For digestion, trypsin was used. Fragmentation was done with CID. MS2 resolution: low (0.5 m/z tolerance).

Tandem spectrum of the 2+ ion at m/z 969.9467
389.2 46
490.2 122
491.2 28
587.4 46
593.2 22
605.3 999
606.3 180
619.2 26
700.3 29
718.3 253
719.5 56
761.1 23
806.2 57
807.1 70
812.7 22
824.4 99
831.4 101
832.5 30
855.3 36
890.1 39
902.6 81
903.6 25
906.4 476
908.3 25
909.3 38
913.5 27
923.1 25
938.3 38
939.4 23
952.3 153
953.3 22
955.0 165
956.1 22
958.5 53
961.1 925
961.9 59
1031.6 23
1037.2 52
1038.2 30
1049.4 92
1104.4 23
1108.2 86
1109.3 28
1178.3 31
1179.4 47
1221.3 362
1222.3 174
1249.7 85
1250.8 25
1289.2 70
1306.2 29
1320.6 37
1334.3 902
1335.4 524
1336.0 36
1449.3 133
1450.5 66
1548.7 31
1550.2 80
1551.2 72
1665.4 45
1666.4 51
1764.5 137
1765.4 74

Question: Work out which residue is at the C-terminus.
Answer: R, that is, arginine.

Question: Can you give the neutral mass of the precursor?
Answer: 1937.879 Da. Working: subtract the proton mass 1.00728 from the m/z, then multiply by 2.

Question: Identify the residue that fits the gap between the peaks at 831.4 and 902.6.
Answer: The residue matching the gap of 71.2 is alanine (A), residue mass 71.0.

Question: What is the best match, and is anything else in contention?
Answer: YYYEAAEM[Oxidation]ALIDTDVR
Chance of being right: 99%

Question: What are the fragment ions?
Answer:
605.3 y5
961.1 precursor-H2O++
1334.3 b11
1335.4 b11 isotope
1221.3 b10
718.3 y6
606.3 y5 isotope
1222.3 b10 isotope
1764.5 b15
1449.3 b12 or y13
490.2 y4 or b3
831.4 y7
1049.4 y9
1108.2 b9
1249.7 y11
902.6 y8
1765.4 b15 isotope
719.5 y6 isotope
1037.2 b8
1666.4 b14 isotope
389.2 y3
1665.4 b14
890.1 b7
1320.6 y12
1178.3 y10
832.5 y7 isotope
1038.2 b8 isotope
700.3 y6-H2O
1109.3 b9 isotope
619.2 b4
903.6 y8 isotope
1250.8 y11 isotope
761.1 b6

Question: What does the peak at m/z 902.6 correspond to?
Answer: You are looking at y8 at m/z 902.6, which corresponds to the last 8 residues (ALIDTDVR), charge 1+.

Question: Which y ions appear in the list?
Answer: y3, y5, y6, y7, y8, y9, y10, y11 and y12.

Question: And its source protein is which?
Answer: Formate acetyltransferase (SAMN02745229_02783, A0A1M5ZWD1, Butyrivibrio fibrisolvens), residues 512 to 527.